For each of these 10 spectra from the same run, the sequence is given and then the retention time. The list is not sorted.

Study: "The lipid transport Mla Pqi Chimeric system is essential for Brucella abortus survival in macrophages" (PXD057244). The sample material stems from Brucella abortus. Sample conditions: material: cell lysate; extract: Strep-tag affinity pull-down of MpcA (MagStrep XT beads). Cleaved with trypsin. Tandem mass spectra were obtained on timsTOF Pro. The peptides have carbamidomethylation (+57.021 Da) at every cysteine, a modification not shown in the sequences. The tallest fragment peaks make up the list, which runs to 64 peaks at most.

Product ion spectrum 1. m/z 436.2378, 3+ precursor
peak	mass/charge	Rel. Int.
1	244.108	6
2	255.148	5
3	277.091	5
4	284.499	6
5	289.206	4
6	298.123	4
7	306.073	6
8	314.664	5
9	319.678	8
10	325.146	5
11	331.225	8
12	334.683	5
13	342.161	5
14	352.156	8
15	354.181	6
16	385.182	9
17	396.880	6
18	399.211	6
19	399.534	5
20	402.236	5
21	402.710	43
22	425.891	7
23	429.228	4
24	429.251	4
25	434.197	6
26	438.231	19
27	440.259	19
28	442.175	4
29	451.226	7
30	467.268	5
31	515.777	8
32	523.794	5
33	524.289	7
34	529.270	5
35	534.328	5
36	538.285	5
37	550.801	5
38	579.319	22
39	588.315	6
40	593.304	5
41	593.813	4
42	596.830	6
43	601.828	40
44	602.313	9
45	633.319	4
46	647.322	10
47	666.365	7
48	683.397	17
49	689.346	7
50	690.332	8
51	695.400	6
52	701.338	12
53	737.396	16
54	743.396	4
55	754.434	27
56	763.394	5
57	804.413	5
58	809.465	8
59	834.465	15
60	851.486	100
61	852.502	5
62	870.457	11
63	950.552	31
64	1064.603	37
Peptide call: NQNVPASRPAPR (prob. 99%)
Fragment ions: 255.148 y(2)-NH3; 440.259 y(4); 467.268 y(9)-NH3++; 523.794 y(10)-H2O++; 524.289 y(10)-NH3++; 588.315 y(11)-NH3++; 596.830 y(11)++; 666.365 y(6)-NH3; 683.397 y(6); 737.396 y(7)-NH3; 754.434 y(7); 834.465 y(8)-NH3; 851.486 y(8); 950.552 y(9); 1064.603 y(10)
Retention time: 10.1 min

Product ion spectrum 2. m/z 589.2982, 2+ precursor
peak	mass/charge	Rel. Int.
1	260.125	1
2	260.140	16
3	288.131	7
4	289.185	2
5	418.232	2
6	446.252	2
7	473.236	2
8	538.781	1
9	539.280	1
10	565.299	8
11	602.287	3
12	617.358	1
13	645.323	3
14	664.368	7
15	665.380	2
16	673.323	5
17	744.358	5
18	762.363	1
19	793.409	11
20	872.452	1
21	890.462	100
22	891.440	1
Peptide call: TWPEVFEAAK (prob. 99%)
Fragment ions: 260.140 a(2); 288.131 b(2); 289.185 y(3); 418.232 y(4); 538.781 y(9)++; 539.280 y(9)++ M+1; 565.299 y(5); 664.368 y(6); 673.323 int(PEVFEA); 793.409 y(7); 872.452 y(8)-H2O; 890.462 y(8)
Retention time: 38.4 min

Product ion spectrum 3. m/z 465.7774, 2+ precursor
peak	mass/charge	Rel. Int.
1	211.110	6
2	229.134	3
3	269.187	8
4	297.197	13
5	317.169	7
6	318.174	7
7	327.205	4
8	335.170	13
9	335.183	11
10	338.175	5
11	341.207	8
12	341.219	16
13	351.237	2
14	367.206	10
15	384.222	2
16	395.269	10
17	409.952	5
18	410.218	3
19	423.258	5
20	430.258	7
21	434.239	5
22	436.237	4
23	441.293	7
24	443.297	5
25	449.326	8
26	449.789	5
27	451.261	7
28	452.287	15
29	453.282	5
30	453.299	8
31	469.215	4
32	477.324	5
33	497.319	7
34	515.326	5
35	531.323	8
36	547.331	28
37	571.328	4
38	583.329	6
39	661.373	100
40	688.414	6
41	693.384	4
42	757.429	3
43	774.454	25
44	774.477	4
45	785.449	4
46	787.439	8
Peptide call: GVLNLVMGK (prob. 99%)
Fragment ions: 335.170 y(3); 341.219 int(LNL); 384.222 b(4); 434.239 y(4); 547.331 y(5); 661.373 y(6); 757.429 y(7)-NH3; 774.454 y(7)
Retention time: 40.1 min

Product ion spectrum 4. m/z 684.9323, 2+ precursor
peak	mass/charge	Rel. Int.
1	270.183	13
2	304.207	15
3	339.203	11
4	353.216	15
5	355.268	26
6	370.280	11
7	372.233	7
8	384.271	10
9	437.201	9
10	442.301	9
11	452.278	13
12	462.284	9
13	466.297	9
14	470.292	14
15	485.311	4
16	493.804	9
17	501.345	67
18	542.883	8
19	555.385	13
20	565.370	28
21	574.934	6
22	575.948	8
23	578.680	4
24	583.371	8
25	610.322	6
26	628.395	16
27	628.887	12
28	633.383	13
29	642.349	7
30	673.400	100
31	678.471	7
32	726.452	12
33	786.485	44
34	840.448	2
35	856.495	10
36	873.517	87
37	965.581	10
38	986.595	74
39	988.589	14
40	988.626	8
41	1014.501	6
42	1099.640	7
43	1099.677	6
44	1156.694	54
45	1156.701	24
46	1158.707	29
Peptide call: LVGIISIGDVVKR (prob. 99%)
Fragment ions: 270.183 b(3); 384.271 y(3)-H2O; 493.804 y(9)++; 501.345 y(4); 555.385 a(6); 565.370 b(6)-H2O; 583.371 b(6); 628.395 y(12)++; 673.400 y(6); 786.485 y(7); 856.495 y(8)-NH3; 873.517 y(8); 986.595 y(9); 1099.677 y(10); 1156.701 y(11)
Retention time: 40.3 min

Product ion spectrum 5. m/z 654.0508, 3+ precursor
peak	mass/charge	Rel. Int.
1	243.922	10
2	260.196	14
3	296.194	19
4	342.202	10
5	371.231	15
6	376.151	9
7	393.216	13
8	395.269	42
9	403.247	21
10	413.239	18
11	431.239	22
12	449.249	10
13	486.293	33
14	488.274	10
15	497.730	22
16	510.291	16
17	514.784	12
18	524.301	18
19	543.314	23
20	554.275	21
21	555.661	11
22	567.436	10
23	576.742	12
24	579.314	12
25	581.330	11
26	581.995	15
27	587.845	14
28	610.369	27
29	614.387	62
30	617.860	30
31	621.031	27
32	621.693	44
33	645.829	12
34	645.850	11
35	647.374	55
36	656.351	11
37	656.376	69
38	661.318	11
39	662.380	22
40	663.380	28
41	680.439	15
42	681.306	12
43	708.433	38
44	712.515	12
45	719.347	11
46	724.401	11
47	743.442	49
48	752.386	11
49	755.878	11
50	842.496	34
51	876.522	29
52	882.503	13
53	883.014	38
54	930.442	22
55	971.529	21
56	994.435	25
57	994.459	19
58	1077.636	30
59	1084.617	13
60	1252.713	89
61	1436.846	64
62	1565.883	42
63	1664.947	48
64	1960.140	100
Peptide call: VPVVELAPAIEVEKPEIK (prob. 99%)
Fragment ions: 260.196 y(2); 296.194 b(3); 342.202 int(VEL); 371.231 y(3)-H2O; 395.269 b(4); 413.239 y(7)-NH3++; 486.293 y(4); 510.291 int(PAIEV); 524.301 b(5); 614.387 y(5); 617.860 y(11)-H2O++; 621.031 y(17)+++; 662.380 y(12)++; 708.433 b(7); 743.442 y(6); 842.496 y(7); 876.522 b(9); 882.503 y(16)++; 971.529 y(8); 1084.617 y(9); 1252.713 y(11); 1436.846 y(13); 1565.883 y(14); 1664.947 y(15); 1960.140 precursor
Retention time: 42.3 min

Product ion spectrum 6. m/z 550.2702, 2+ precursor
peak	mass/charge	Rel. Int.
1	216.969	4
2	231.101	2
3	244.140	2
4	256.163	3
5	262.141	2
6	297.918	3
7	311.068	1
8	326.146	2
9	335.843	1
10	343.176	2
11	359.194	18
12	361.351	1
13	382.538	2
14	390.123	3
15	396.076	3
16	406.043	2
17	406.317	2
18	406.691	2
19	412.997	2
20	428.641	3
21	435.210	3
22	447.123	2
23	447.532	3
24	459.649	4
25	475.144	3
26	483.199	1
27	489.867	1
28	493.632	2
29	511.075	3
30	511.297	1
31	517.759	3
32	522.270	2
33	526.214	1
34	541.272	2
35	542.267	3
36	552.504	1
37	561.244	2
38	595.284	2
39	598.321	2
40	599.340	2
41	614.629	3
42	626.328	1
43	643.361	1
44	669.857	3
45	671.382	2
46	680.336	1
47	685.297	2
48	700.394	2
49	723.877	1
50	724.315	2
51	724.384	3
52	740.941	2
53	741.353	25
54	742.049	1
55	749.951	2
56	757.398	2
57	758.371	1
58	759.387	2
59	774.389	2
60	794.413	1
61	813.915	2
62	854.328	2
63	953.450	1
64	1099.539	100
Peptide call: RGEPVSDPDK (prob. 99%)
Fragment ions: 262.141 y(2); 326.146 b(3)-NH3; 343.176 b(3); 359.194 y(3); 522.270 b(5)-NH3; 541.272 precursor-H2O++; 561.244 y(5); 626.328 b(6); 724.315 b(7)-NH3; 741.353 b(7); 953.450 b(9); 1099.539 precursor
Retention time: 8.6 min

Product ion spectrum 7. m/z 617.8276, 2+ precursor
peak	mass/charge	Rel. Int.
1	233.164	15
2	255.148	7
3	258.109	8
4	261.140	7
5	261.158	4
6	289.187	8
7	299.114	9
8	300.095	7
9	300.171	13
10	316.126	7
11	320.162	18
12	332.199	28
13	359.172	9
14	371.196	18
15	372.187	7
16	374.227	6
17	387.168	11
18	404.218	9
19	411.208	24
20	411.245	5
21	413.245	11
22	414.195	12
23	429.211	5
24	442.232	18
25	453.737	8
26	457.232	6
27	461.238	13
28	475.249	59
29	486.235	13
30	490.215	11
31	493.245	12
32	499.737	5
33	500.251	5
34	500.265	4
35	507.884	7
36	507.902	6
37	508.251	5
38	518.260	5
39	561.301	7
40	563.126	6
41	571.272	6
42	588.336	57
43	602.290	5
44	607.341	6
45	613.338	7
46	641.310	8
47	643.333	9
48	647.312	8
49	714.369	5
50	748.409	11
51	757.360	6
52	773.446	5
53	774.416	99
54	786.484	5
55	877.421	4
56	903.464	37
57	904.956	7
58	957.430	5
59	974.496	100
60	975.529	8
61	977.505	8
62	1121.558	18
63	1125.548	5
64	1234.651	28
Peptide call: LFAEWLADAAK (prob. 99%)
Fragment ions: 233.164 a(2); 258.109 int(ADA); 261.158 b(2); 289.187 y(3); 300.171 int(WL); 332.199 b(3); 371.196 int(LADA); 387.168 int(AEW); 404.218 y(4); 429.211 int(EWL); 457.232 y(5)-H2O; 461.238 b(4); 475.249 y(5); 486.235 int(WLAD); 500.251 int(AEWL); 588.336 y(6); 647.312 b(5); 774.416 y(7); 903.464 y(8); 974.496 y(9); 1121.558 y(10); 1234.651 precursor
Retention time: 43.1 min

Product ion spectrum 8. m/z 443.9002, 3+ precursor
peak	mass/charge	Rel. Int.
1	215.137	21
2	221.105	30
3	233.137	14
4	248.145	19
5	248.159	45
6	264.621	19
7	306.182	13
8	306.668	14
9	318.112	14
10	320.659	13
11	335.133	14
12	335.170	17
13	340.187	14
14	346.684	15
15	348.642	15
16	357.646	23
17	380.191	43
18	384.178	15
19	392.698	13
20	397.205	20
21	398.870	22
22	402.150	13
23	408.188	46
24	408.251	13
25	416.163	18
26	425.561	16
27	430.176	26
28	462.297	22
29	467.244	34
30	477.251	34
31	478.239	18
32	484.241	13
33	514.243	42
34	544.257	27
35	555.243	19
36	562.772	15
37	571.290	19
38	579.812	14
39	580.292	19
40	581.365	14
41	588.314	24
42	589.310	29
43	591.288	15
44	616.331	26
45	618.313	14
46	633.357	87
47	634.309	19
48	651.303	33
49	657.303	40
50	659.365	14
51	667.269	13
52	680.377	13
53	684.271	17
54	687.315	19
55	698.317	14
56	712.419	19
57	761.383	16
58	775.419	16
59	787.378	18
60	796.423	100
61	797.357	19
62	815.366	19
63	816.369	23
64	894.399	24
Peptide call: GPLEHYNGTITK (prob. 99%)
Fragment ions: 248.159 y(2); 335.133 int(YNG); 340.187 int(PLE); 380.191 int(LEH); 397.205 b(4); 430.176 int(EHY); 462.297 y(4); 467.244 y(8)++; 588.314 y(10)++; 616.331 y(6)-NH3; 633.357 y(6); 796.423 y(7)
Retention time: 18.4 min

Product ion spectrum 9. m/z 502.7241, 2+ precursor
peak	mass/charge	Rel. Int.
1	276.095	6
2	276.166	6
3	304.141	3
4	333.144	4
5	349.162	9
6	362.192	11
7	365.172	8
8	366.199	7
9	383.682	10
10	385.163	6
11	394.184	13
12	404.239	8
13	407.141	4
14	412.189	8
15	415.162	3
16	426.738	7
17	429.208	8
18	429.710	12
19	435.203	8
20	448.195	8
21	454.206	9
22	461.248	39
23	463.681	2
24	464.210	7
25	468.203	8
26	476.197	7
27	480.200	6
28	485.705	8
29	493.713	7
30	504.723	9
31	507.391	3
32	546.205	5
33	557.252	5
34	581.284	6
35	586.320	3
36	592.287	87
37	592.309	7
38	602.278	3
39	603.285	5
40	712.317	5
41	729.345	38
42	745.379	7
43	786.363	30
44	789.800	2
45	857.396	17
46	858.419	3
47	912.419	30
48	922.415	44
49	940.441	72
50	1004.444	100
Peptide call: M(+15.99)AGHMGQTR (prob. 99%)
Fragment ions: 276.166 y(2); 349.162 b(4)-CH4SO; 365.172 y(6)++; 429.208 y(8)++; 461.248 y(4); 480.200 b(5)-CH4SO; 493.713 precursor-H2O++; 592.287 y(5); 712.317 y(6)-NH3; 729.345 y(6); 786.363 y(7); 857.396 y(8); 1004.444 precursor
Retention time: 1.2 min

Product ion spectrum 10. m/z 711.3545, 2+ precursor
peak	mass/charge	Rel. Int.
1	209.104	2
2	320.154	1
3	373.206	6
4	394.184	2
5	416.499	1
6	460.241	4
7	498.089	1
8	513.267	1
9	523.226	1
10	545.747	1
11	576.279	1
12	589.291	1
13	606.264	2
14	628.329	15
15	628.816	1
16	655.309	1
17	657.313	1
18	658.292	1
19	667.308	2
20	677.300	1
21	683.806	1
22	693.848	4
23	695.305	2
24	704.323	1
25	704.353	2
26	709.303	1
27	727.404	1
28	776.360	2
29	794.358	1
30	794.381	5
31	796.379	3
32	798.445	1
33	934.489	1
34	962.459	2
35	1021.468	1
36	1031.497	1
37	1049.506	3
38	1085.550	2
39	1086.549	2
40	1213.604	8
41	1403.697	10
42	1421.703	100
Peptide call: HAQGETAVPASPEK (prob. 99%)
Fragment ions: 209.104 b(2); 373.206 y(3); 394.184 b(4); 460.241 y(4); 513.267 y(5)-H2O; 523.226 b(5); 606.264 b(6)-H2O; 628.329 y(6); 677.300 b(7)-H2O; 695.305 b(7); 727.404 y(7); 776.360 b(8)-H2O; 794.381 b(8); 798.445 y(8); 962.459 b(10); 1031.497 b(11)-H2O; 1049.506 b(11); 1085.550 y(11); 1086.549 y(11) M+1; 1213.604 y(12); 1421.703 precursor
Retention time: 11.4 min